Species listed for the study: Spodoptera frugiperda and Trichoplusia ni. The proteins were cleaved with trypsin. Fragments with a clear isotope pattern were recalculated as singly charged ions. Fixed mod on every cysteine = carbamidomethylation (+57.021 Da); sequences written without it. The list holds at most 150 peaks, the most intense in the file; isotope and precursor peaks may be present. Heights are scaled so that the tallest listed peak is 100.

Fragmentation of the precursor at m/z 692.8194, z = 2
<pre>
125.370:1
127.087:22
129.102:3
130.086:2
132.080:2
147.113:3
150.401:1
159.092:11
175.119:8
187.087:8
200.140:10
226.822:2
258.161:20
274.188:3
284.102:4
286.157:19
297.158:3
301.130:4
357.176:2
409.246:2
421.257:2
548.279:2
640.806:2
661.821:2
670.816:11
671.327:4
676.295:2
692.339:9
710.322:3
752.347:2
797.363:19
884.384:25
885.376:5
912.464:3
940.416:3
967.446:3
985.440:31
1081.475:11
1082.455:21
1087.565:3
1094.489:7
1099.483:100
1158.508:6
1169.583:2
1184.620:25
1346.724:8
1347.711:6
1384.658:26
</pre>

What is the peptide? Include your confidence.
VWNTSSCEFVR (very high, 99%)

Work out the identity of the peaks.
* 1099.483 = y9+
* 985.440 = y8+
* 884.384 = y7+
* 1082.455 = y9-NH3+
* 258.161 = a2+
* 797.363 = y6+
* 286.157 = b2+
* 1081.475 = y9-H2O+
* 159.092 = imm W
* 175.119 = y1+
* 301.130 = internal-WN
* 710.322 = y5+
* 967.446 = y8-H2O+
* 274.188 = y2+
* 421.257 = y3+

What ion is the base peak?
The signal at m/z 1099.483 corresponds to y9+, namely the last 9 residues (NTSSCEFVR), charge 1+.